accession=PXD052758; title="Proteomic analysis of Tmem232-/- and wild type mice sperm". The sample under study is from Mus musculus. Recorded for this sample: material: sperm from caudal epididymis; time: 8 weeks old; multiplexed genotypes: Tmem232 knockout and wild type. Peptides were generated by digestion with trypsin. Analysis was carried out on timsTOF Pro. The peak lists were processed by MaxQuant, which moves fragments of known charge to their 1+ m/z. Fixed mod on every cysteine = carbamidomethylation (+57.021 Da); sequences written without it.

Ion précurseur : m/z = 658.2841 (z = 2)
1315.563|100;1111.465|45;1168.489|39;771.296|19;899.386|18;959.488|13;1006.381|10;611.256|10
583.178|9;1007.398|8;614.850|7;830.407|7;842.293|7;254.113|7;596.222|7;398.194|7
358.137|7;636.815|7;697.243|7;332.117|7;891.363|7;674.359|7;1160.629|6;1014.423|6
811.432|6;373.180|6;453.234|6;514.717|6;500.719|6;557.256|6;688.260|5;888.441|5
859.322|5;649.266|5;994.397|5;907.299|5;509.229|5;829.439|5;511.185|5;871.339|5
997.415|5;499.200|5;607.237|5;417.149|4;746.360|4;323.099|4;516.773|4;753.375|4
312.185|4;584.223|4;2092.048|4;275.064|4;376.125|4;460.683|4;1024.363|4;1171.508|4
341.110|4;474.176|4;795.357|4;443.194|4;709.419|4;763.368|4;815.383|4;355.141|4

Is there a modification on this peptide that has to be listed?
Modifications to report: none.

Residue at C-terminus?
Lysine, written K.

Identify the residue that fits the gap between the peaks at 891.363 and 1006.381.
For a gap of 115.018, the match is aspartate (D), with residue mass 115.027.

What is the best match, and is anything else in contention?
1) FGPDKCGEDYK (confidence 99%)

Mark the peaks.
611.256 = y5, 771.296 = y6 +C, 899.386 = y7 +K, 1014.423 = y8 +D, 1111.465 = y9 +P, 1168.489 = y10 +G, 891.363 = b8, 1006.381 = b9 +D, 499.200 = y8-17^2, 649.266 = prec-18^2, 1315.563 = prec

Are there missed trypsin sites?
Yes, 1: after K5.

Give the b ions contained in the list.
b8 and b9.